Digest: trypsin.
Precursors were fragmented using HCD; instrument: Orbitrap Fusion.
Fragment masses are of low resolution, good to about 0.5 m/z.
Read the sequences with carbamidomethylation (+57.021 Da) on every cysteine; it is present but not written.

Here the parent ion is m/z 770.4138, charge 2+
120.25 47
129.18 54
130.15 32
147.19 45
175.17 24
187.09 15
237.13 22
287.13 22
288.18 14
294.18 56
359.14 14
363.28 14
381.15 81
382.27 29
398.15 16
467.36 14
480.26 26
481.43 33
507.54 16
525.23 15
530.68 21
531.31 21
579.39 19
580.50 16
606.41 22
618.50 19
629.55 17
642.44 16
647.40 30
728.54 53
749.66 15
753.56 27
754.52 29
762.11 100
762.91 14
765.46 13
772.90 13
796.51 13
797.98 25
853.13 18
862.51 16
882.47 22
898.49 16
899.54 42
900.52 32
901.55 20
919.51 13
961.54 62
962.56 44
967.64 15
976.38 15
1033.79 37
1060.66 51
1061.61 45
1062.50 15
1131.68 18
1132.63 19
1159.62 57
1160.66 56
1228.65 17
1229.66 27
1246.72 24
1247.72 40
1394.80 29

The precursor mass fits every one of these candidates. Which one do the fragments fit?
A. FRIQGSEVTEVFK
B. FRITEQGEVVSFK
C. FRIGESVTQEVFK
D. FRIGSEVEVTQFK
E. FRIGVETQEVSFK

FRITEQGEVVSFK, listed as B. Matched b and y ions by option: 4 for A, 15 for B, 4 for C, 4 for D and 11 for E.

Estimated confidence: 99%
Matched peaks:
ion	m/z
y1	147.19
y2	294.18
y3	381.15
y4	480.26
y5	579.39
y7	765.46
b5	647.40
b8	961.54
b8++	481.43
b9	1060.66
b10	1159.62
b11	1246.72
y1-H2O	129.18
y3-H2O	363.28
b2-NH3	287.13
b11-H2O	1228.65
b11-NH3	1229.66
a10	1131.68
y3 13C	382.27
b8 13C	962.56